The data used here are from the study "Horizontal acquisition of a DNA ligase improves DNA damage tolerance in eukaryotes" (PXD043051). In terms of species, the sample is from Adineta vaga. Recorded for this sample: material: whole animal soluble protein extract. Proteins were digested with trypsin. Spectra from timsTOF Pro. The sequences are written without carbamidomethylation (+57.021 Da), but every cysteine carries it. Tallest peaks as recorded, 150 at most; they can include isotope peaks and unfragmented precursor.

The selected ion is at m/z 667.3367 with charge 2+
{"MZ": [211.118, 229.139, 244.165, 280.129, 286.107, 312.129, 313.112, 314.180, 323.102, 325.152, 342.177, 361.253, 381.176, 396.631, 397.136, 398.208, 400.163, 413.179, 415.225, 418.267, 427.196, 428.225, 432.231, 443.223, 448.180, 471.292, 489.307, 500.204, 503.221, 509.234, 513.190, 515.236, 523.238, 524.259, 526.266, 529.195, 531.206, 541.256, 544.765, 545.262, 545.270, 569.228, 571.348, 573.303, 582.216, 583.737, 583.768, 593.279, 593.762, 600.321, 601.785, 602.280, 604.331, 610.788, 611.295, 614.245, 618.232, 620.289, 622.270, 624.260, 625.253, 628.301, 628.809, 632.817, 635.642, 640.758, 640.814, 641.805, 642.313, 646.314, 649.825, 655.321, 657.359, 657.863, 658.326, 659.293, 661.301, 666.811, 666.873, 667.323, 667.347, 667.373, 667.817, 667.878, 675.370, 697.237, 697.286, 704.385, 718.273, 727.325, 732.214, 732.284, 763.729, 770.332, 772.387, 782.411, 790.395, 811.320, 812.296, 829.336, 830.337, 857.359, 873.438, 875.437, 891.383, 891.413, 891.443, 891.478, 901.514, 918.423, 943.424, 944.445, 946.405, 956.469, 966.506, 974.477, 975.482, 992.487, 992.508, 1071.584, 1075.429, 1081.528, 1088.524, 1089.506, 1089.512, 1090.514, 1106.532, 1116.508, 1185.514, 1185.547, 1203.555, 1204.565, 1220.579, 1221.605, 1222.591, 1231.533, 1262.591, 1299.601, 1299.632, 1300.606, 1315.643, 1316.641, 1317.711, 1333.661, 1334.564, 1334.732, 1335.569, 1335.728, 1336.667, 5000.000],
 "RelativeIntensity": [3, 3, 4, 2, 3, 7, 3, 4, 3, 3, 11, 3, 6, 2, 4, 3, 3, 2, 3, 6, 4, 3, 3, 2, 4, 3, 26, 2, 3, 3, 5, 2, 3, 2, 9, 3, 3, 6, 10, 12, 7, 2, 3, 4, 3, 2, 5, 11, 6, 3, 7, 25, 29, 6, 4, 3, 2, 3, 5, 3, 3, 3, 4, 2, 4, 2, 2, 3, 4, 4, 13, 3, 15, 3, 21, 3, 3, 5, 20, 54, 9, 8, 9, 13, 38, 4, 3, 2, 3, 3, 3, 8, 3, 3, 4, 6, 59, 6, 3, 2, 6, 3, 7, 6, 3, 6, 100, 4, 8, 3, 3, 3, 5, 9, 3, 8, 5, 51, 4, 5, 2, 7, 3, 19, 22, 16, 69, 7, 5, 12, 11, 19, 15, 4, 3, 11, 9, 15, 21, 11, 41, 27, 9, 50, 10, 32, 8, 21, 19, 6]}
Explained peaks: y(4) at 418.267, y(5) +A at 489.307, y(6) +D at 604.331, y(7) +A at 675.370, y(8) +D at 790.395, y(9) +T at 891.443, y(10) +T at 992.487, y(11) +N at 1106.532, y(12) +N at 1220.579, y(12)^2 at 610.788, b(3) +INN at 342.177, b(4) +T at 443.223, b(6) +TD at 659.293, y(5)-H2O at 471.292, y(7)-H2O at 657.359, y(8)-H2O at 772.387, y(9)-H2O at 873.438, y(10)-H2O at 974.477, y(11)-H2O at 1088.524, y(11)-NH3 at 1089.506, y(11)-H2O^2 at 544.765, y(11)-NH3^2 at 545.262, y(12)-NH3 at 1203.555, y(12)-H2O^2 at 601.785, y(12)-NH3^2 at 602.280, b(3)-NH3 at 325.152, b(5)-H2O at 526.266, a(3) at 314.180, parent-H2O^2 at 658.326, parent at 1333.661, y(11)-H2O^2 isotope at 545.270, y(12)^2 isotope at 611.295, y(10)-H2O isotope at 975.482, y(11)-NH3 isotope at 1090.514
Candidate sequences:
1. INNTTDADAGTIK - 99%
PTMs: none
Chemical formula: C54H92N16O23
Calculated monoisotopic mass: 1332.6521 Da
Precursor mass error: +5.0 ppm
Share of listed intensity explained: 46%
Bonds covered: 9 of 12
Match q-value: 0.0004
Observed mass: 1332.659 Da
Order not shown by the fragments: G10-K13